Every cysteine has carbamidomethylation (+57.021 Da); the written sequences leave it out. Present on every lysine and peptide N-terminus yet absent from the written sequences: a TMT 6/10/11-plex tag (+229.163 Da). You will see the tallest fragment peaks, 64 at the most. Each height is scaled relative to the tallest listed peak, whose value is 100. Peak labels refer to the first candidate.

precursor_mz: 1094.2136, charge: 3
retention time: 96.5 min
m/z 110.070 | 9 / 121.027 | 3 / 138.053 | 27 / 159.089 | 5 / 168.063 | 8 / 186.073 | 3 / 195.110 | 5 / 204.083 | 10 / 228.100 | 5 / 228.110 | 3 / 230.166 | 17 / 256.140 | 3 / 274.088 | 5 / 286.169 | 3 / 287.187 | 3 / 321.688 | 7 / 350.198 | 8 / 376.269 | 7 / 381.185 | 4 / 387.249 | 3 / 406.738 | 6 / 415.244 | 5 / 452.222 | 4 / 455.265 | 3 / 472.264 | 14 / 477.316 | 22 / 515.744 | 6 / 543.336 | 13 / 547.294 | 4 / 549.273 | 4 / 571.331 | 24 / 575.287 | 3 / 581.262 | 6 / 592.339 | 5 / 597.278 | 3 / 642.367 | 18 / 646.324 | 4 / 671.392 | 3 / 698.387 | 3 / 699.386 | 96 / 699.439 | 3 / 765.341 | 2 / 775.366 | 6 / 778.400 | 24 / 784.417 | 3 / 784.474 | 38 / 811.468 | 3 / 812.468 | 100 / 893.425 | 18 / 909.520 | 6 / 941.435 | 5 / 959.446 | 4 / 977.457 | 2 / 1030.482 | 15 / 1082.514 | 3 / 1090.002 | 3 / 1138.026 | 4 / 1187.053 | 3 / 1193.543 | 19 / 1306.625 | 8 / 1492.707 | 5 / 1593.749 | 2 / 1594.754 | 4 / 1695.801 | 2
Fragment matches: H immonium 110.070; W immonium 159.089; int PP 195.110; whole tag 230.166; b1 287.187; y1 376.269; int PPW 381.185; a3 387.249; b3 415.244; int PPWA 452.222; b4 472.264; y2 477.316; y7^2 515.744; a5 543.336; int PPPWA 549.273; b5 571.331; int PPPPW 575.287; int PPWAE 581.262; y3 592.339; y8^2 597.278; b6 642.367; int PPPPWA 646.324; a7 671.392; b7 699.386; y5 778.400; a8 784.474; b8 812.468; y6 893.425; b9 909.520; y7 1030.482; y17^2 1138.026; y8 1193.543; y9 1306.625; y10 1492.707; y11 1593.749; y11 13C 1594.754
Candidate sequences:
* GGAGVAGLPPPPWAETTWIYHDGEDTK (near certain, 99%)
Molecular formula: C145[13C]8H224N34[15N]2O44 | Intensity explained: 79% | Bonds covered: 19 of 26 | Organism: Mus musculus | Precursor neutral mass: 3279.619 Da | Order not fixed by the main ion series: G2-A3, P11-T16, G23-E24

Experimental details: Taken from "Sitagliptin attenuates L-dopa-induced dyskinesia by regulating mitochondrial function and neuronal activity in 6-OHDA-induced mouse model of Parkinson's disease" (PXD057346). Sample origin: Mus musculus. Protease used: trypsin. The peptide ions were fragmented by HCD; the mass spectrometer was Orbitrap Exploris 240.